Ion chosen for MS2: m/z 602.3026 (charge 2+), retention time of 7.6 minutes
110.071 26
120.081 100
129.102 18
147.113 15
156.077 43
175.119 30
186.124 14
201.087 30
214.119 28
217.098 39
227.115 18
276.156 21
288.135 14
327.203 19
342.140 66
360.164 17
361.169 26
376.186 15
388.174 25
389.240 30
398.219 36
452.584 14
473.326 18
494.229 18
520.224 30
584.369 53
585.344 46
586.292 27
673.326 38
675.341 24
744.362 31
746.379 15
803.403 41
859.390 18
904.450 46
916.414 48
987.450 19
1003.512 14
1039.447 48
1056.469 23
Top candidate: AEVTGASVENAR (very high)
Error: +1.3 ppm; Share of listed intensity explained: 17%; Backbone bonds with an ion: 6 of 11; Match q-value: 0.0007; Observed mass: 1202.591 Da
Ions assigned:
- y1, 175.119
- y6, 675.341
- y7, 746.379
- y8, 803.403
- y9, 904.450
- y10, 1003.512
- b2, 201.087

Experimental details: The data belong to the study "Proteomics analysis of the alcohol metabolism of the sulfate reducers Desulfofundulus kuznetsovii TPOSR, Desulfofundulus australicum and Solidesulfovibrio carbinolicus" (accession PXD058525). Experimental condition: organism: Desulfofundulus kuznetsovii; strain: TPOSR; material: cells; genotype: wild type; treatment: electron donor: butanol; dose: 5 mM; medium: sulfate basal medium with cobalt and vitamin B12; time: mid-exponential phase; setting: 55 °C. Proteolytic enzyme: trypsin. The measurements used Orbitrap Exploris 480 as the mass spectrometer and HCD for fragmentation.